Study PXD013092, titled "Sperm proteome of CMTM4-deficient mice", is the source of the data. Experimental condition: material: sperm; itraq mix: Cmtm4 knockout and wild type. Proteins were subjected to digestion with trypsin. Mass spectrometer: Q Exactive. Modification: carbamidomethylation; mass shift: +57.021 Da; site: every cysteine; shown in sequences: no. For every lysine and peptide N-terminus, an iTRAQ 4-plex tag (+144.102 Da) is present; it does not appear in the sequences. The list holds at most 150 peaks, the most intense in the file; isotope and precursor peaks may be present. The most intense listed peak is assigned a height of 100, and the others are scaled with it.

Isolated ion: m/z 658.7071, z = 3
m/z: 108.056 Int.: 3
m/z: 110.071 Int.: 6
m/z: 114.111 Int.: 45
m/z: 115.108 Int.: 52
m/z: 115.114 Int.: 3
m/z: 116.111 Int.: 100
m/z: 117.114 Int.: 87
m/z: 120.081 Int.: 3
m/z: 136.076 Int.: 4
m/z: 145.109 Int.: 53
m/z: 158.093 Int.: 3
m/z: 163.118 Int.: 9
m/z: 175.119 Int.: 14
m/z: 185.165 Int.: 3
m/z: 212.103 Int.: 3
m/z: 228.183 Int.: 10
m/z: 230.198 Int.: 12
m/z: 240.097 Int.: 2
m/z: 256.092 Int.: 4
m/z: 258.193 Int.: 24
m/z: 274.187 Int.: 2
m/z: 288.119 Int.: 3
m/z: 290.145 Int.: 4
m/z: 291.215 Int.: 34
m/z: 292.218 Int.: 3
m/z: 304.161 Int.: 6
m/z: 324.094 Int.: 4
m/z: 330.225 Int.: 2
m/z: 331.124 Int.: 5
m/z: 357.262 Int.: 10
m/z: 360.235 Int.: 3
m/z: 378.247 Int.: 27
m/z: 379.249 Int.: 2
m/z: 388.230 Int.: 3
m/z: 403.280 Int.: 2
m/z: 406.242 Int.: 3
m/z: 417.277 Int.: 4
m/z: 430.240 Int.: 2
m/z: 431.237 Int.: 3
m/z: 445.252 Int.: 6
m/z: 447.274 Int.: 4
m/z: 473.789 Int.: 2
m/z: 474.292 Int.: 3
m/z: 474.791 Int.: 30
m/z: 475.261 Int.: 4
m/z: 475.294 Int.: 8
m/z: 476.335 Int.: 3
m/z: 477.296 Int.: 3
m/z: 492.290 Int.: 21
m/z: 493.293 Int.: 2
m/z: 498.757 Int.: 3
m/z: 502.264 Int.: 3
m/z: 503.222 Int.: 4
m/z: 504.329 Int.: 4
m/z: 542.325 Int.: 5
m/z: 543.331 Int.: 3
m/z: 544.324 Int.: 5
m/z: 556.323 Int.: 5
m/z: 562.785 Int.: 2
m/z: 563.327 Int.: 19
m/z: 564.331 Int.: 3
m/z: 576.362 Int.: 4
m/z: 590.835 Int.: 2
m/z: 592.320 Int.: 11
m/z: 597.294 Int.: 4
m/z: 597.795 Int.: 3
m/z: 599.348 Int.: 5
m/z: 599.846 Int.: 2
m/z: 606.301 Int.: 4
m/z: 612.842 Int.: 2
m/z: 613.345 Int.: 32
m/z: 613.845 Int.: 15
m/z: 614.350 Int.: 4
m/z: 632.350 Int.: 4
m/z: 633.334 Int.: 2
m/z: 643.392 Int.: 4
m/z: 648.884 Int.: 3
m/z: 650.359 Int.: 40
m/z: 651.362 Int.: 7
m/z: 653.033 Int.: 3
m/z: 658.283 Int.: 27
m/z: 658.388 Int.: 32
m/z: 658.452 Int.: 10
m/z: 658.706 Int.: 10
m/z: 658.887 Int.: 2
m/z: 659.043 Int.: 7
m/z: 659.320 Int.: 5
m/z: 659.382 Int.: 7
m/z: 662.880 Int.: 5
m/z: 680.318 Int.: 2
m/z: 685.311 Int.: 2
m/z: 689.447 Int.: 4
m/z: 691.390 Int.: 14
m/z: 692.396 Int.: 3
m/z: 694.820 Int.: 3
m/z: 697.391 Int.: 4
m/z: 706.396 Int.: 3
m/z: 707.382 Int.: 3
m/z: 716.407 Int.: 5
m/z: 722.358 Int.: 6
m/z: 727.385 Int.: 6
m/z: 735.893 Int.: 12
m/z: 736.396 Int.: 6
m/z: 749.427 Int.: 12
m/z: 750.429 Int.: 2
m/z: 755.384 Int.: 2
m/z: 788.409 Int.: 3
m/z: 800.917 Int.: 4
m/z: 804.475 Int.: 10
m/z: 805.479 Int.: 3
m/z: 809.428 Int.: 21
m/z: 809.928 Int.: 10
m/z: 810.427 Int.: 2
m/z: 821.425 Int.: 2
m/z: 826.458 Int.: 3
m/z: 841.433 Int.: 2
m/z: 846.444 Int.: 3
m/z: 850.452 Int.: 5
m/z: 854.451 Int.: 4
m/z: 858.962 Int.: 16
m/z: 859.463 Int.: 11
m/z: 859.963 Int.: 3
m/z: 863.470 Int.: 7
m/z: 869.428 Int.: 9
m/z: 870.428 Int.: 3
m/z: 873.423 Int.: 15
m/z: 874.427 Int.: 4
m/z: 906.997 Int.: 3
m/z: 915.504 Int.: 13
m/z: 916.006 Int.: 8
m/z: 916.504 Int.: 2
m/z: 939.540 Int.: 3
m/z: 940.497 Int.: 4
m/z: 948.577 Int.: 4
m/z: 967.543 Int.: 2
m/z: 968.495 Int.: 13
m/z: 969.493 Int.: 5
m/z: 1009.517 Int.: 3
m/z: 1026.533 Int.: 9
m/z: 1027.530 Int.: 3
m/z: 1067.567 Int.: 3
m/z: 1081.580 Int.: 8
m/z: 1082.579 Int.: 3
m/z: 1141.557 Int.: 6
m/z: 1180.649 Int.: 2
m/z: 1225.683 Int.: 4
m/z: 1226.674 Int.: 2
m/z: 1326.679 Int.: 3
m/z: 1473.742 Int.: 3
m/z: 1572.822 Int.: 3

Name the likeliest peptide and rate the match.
{"IVFGKDYNVSANSK": 0.99}

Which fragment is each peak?
tag reporter = 116.111 | tag reporter = 117.114 | tag ion = 145.109 | tag reporter = 115.108 | tag reporter = 114.111 | y5 = 650.359 | y1 = 291.215 | b8^2 = 613.345 | b6^2 = 474.791 | y2 = 378.247 | b1 = 258.193 | y12^2 = 809.428 | y3 = 492.290 | y4 = 563.327 | y13^2 = 858.962 | b8^2+i = 613.845 | y11^2 = 735.893 | a1 = 230.198 | y6 = 749.427 | y13^2+i = 859.463 | internal FGKD = 592.320 | y12^2+i = 809.928 | precursor^3 = 658.706 | b2 = 357.262 | y8 = 1026.533 | b6^2+i = 475.294 | y7 = 863.470 | precursor^3+i = 659.043 | precursor^3+2i = 659.382 | y5+i = 651.362 | internal GKD = 445.252 | y11^2+i = 736.396 | y9 = 1141.557 | y11-17^2 = 727.385 | b7^2 = 556.323 | y13-17^2 = 850.452 | b9^2 = 662.880 | y12-17^2 = 800.917 | b6 = 948.577 | y3-17 = 475.261 | b10-18^2 = 697.391 | b5^2 = 417.277 | immonium Y = 136.076 | internal VFGK = 576.362 | y5-18 = 632.350 | b8 = 1225.683 | b8^2+2i = 614.350 | b3 = 504.329 | b10^2 = 706.396 | immonium F = 120.081 | y8+i = 1027.530 | y4+i = 564.331 | internal FGK = 477.296 | y2-18 = 360.235 | y7-17 = 846.444 | internal KD = 388.230 | y13^2+2i = 859.963 | precursor-17^3 = 653.033 | tag reporter = 115.114 | y1+i = 292.218 | y10^2 = 707.382 | a3 = 476.335 | y2+i = 379.249 | y3+i = 493.293 | y5-17 = 633.334 | y6+i = 750.429 | y1-17 = 274.187 | internal GK = 330.225 | y12^2+2i = 810.427

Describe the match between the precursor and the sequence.
Theory gives m/z 658.7055; the error is then +2.4 ppm.